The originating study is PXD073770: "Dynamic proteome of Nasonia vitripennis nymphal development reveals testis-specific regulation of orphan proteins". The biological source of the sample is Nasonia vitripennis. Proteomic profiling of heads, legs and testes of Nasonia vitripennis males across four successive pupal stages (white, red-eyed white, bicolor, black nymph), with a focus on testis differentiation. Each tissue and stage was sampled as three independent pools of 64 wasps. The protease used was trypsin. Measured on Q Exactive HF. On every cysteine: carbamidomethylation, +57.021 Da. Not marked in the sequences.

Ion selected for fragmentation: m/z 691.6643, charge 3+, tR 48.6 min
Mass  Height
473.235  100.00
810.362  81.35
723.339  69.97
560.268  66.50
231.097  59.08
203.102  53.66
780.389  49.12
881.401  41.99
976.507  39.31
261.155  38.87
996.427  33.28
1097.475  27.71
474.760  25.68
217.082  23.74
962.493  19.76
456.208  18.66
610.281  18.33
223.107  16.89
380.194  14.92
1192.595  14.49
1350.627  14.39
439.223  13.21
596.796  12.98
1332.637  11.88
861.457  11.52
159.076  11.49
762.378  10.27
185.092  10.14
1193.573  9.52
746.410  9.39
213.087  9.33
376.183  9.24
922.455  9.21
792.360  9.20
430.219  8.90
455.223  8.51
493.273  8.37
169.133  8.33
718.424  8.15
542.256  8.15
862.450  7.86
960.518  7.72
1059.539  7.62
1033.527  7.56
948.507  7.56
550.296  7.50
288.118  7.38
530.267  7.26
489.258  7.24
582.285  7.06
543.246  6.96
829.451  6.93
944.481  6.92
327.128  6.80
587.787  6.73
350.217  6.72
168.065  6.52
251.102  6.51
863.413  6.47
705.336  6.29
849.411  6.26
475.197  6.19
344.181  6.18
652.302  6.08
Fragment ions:
* 159.08 = internal AS
* 185.09 = internal SP
* 203.10 = a2
* 213.09 = b2-H2O
* 217.08 = internal TD
* 223.11 = internal SY-CO
* 231.10 = b2
* 251.10 = internal SY
* 261.16 = y2
* 288.12 = internal TDA
* 327.13 = internal PDN
* 344.18 = b3
* 376.18 = y3
* 380.19 = internal LEH
* 430.22 = b8-H2O 2+
* 439.22 = b8 2+
* 455.22 = y4-H2O
* 456.21 = y4-NH3
* 473.24 = y4
* 493.27 = internal LEHL
* 542.26 = y5-H2O
* 543.25 = y5-NH3
* 560.27 = y5
* 582.29 = a5
* 587.79 = b11-H2O 2+
* 596.80 = b11 2+
* 610.28 = b5
* 762.38 = b7-H2O
* 780.39 = b7
* 792.36 = y7-H2O
* 810.36 = y7
* 849.41 = b16 2+
* 881.40 = y8
* 976.51 = b9
* 996.43 = y9
* 1059.54 = b10-H2O
* 1097.48 = y10
* 1192.60 = b11
* 1332.64 = b13-H2O
Sequence: TELEHLGPVTDASYSPDNK
Conf.: 99%
Elemental formula: C89H137N23O34; Precursor error: +0.6 ppm; Bond coverage: 13 of 18; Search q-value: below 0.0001; Measured neutral mass: 2071.971 Da